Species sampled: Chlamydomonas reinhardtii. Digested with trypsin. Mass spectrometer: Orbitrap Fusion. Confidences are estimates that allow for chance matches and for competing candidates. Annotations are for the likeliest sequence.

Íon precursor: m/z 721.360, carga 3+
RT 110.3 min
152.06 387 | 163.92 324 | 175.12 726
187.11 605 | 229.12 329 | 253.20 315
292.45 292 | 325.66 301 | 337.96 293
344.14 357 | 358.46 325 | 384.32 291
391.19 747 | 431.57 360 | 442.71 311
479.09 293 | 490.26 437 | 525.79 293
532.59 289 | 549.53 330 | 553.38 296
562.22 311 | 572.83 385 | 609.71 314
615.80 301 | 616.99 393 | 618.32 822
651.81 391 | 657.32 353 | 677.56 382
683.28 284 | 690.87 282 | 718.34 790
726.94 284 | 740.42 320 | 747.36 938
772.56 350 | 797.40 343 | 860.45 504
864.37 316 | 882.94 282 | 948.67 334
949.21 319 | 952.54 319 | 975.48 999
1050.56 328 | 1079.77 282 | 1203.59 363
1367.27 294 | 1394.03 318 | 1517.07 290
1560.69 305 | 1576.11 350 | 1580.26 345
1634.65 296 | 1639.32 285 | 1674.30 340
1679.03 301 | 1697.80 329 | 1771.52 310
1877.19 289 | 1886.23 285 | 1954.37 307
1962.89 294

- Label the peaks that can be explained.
  175.12 is y1 | 391.19 is y3 | 490.26 is y4 | 618.32 is y5 | 747.36 is y6 | 860.45 is y7 | 975.48 is y8 | 1203.59 is y10 | 718.34 is b6 | 651.81 is b11 2+ | 657.32 is y11-H2O 2+ | 187.11 is a2 | 344.14 is DLD internal

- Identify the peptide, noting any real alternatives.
  DVKDM[Oxidation]LLQDLDLEQVTDR
Conf.: very strong

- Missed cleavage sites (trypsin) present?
  The enzyme failed to cut after K3, giving a count of 1.

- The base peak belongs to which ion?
  Peak at m/z 975.48, assigned y8: the last 8 residues (DLEQVTDR), charge 1+.